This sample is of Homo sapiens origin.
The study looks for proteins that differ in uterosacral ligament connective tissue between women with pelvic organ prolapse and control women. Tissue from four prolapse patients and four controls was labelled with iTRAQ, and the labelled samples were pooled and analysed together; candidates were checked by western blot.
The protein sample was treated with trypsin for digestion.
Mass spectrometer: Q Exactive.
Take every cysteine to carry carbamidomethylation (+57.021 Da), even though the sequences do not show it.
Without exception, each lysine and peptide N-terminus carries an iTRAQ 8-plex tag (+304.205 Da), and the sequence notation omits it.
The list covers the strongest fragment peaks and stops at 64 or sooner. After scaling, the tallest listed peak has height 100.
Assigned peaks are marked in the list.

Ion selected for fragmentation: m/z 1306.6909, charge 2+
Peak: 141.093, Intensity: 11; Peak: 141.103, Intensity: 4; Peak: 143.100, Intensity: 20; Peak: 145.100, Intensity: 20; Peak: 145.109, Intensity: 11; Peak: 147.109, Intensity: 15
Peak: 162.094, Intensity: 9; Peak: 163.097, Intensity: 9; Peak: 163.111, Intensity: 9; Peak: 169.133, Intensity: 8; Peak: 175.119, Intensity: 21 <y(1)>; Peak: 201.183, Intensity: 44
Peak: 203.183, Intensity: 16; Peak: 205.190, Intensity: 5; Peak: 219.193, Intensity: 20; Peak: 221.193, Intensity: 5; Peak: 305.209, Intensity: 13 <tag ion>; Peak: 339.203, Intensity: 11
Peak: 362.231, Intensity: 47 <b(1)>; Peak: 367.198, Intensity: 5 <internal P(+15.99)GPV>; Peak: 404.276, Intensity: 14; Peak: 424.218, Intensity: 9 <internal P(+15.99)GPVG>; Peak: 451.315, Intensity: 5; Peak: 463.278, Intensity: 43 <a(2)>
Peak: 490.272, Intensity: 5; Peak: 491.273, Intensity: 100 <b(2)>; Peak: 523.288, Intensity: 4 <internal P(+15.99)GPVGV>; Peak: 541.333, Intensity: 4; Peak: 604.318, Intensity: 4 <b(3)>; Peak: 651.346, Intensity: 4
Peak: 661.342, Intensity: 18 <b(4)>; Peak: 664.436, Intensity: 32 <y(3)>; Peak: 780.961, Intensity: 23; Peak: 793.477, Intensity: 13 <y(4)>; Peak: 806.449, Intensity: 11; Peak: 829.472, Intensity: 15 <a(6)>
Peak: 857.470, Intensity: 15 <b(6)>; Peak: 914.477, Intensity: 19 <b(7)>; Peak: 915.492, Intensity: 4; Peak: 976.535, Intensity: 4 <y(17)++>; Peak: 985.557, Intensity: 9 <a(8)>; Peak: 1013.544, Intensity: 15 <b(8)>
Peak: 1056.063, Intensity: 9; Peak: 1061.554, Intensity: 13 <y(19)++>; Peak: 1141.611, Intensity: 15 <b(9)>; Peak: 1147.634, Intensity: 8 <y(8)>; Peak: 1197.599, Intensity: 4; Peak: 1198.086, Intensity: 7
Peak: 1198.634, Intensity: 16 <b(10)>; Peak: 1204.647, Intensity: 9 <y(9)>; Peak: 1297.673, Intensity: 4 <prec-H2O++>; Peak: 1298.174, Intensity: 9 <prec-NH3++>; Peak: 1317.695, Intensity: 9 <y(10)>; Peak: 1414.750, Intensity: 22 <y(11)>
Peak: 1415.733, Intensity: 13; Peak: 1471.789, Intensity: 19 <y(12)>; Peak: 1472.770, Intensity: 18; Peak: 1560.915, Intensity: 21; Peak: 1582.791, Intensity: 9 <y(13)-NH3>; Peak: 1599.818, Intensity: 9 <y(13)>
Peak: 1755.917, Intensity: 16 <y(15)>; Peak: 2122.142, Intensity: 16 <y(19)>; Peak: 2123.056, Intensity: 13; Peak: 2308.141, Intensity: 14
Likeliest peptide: GEP(+15.99)GPVGVQGPP(+15.99)GPAGEEGKR
Confidence: very likely, 90%
Matched intensity: 59%
Backbone bonds with an ion: 15 of 20
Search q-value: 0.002
Protein match: Collagen alpha-1(I) chain (COL1A1, P02452)
Organism: Homo sapiens